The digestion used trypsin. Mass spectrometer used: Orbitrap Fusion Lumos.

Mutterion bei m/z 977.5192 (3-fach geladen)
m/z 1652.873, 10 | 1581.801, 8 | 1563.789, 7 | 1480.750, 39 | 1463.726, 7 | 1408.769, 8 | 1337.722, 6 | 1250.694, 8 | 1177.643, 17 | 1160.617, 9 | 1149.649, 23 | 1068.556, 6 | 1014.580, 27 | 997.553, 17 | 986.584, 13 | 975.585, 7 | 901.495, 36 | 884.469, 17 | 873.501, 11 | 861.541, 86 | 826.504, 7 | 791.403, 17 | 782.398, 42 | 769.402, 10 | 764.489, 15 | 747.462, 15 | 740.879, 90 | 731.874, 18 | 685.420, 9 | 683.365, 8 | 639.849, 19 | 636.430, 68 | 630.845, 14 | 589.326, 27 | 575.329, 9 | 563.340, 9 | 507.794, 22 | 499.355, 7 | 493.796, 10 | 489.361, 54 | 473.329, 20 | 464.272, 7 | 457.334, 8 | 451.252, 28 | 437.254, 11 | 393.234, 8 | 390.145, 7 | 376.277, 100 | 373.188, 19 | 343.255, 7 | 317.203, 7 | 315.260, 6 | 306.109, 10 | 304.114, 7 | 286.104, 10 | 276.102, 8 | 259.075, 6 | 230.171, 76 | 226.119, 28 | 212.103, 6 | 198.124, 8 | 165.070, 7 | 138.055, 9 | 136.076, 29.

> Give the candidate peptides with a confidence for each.
1) [+229.1629]-IRGESELYTSDTVM[+15.9949]QNPQFIK[+229.1629] | high

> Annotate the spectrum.
  136.076 imm(Y)
  198.124 int(PQ-CO)
  212.103 int(NP)
  226.119 int(PQ)
  230.171 tag ion
  276.102 int(M[+15.9949]Q)
  286.104 int(TSD-H2O)
  304.114 int(TSD)
  315.260 a1+
  343.255 b1+
  373.188 int(PQF)
  376.277 y1+
  390.145 int(M[+15.9949]QN)
  451.252 b6++
  489.361 y2+
  499.355 b2+
  507.794 b7++
  589.326 b8++
  630.845 b9-H2O++
  636.430 y3+
  639.849 b9++
  683.365 b10++
  685.420 b4+
  731.874 b11-H2O++
  740.879 b11++
  747.462 y4-NH3+
  764.489 y4+
  782.398 b12-H2O++
  791.403 b12++
  861.541 y5+
  873.501 a6+
  884.469 b6-NH3+
  901.495 b6+
  975.585 y6+
  986.584 a7+
  997.553 b7-NH3+
  1014.580 b7+
  1149.649 a8+
  1160.617 b8-NH3+
  1177.643 b8+
  1463.726 b11-NH3+
  1480.750 b11+
  1563.789 b12-H2O+
  1581.801 b12+

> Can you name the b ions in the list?
b1, b2, b4, b6, b7, b8, b9, b10, b11 and b12.

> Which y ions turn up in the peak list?
y1, y2, y3, y4, y5 and y6.

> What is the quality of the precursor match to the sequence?
theoretical_mz=977.5160; error=+3.3 ppm.

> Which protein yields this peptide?
Semaphorin-7A (Sema7a, Q9QUR8), residues 204 to 224.